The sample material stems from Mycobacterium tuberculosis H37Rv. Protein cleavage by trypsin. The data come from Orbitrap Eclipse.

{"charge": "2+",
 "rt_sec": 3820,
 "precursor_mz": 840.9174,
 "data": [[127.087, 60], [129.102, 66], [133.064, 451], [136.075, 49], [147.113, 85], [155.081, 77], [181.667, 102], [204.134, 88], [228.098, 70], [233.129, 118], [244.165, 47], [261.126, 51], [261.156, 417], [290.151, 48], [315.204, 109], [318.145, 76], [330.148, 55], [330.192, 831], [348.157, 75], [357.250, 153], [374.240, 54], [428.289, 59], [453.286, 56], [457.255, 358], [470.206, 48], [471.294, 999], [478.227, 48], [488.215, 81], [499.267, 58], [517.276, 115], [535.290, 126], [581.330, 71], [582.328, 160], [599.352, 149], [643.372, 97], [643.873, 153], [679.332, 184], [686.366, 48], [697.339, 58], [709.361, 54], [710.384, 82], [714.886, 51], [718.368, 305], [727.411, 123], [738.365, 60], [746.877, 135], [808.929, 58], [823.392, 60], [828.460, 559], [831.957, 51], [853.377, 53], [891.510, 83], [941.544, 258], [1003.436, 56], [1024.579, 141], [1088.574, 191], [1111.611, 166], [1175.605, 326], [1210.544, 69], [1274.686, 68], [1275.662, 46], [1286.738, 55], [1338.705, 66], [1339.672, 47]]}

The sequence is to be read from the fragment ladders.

The 2+ precursor at m/z 840.9174 corresponds to a neutral mass of 1679.820 Da.

Stepping through the y ions from the C-terminus, beginning from water plus a proton (19.018):
y1 147.113: +128.095 = K
y2 204.134: +57.021 = G
y3 261.156: +57.022 = G
y4 374.240: +113.084 = L/I
y5 471.294: +97.054 = P
y6 599.352: +128.058 = Q
y7 727.411: +128.059 = Q
y8 828.460: +101.049 = T
y9 941.544: +113.084 = L/I
y10 1088.574: +147.030 = M(+15.99)
y11 1175.605: +87.031 = S
Subtracting the last y ion from MH+: 505.22 = residues not identified by this step

b series from the N-terminal end, starting value H+ (1.007):
b? 853.377: +852.370 = residues not identified by this step
b? 1210.544: +357.167 = residues not identified by this step

That gives <505.22>SM[+15.9949]LTQQPLGGK; these steps do not settle the rest. L = Leu or Ile.

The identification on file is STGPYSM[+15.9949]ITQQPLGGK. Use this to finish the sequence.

505.22: STGPY, 505.217 by calculation
Calculated mass 1679.819 Da; observed 1679.820 Da.

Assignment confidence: very strong, 99%
Assigned peaks: 147.113 y1, 204.134 y2, 261.156 y3, 374.240 y4, 471.294 y5, 599.352 y6, 727.411 y7, 828.460 y8, 941.544 y9, 1088.574 y10, 1175.605 y11, 718.368 y13^2, 746.877 y14^2, 853.377 b8, 1210.544 b11, 129.102 y1-H2O, 582.328 y6-NH3, 710.384 y7-NH3, 1024.579 y10-CH4SO, 1111.611 y11-CH4SO, 686.366 y13-CH4SO^2, 709.361 y13-H2O^2, 738.365 y14-NH3^2, 228.098 b3-H2O, 488.215 b5-H2O, 127.087 int GP-CO, 155.081 int GP, 233.129 int PY-CO, 261.126 int PY, 318.145 int GPY, 330.148 int PYS-H2O, 348.157 int PYS, 136.075 imm(Y)